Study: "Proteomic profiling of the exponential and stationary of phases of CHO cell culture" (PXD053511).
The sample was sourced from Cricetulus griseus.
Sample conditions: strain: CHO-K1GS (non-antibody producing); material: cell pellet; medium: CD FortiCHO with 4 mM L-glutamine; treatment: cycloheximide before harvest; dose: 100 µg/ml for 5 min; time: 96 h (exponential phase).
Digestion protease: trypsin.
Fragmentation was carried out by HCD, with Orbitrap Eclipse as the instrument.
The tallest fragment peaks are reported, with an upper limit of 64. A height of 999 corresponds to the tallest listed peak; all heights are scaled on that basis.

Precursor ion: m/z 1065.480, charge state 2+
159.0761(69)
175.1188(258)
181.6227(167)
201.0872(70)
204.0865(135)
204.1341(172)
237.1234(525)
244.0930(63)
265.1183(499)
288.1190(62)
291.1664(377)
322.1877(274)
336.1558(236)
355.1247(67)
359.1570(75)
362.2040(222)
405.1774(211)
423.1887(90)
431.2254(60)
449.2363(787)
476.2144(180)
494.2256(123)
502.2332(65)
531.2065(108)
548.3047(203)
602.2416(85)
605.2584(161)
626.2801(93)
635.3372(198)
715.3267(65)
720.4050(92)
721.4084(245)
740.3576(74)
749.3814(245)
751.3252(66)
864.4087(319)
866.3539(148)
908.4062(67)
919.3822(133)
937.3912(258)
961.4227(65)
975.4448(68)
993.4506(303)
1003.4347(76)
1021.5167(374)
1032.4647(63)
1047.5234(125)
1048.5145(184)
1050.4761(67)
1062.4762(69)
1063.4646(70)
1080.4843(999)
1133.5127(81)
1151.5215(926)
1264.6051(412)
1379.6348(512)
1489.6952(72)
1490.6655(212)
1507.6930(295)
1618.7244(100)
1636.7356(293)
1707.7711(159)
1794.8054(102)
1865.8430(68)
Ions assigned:
204.13	y2
291.17	y3
362.20	y4
449.24	y5
548.30	y6
635.34	y7
749.38	y8
864.41	y9
993.45	y10
1080.48	y11
1151.52	y12
1264.61	y13
1379.63	y14
1507.69	y15
1636.74	y16
1707.77	y17
1794.81	y18
1865.84	y19
265.12	b2
336.16	b3
423.19	b4
494.23	b5
751.33	b7
866.35	b8
1050.48	b10
431.23	y5-H2O
975.44	y10-H2O
1062.48	y11-H2O
1063.46	y11-NH3
1133.51	y12-H2O
1490.67	y15-NH3
1618.72	y16-H2O
405.18	b4-H2O
476.21	b5-H2O
605.26	b6-H2O
961.42	b9-H2O
1032.46	b10-H2O
237.12	a2
159.08	internal AS
201.09	internal AE
244.09	internal QD
288.12	internal SAE
359.16	internal ASAE
Sequence: TYASAEQDLASEDNSVSASGK
Estimated confidence: very high, 99%
PTMs: none
Formula: C86H136N24O39
Monoisotopic mass: 2128.9397 Da
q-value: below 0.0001
Stretches of unproven order: T1-Y2, G20-K21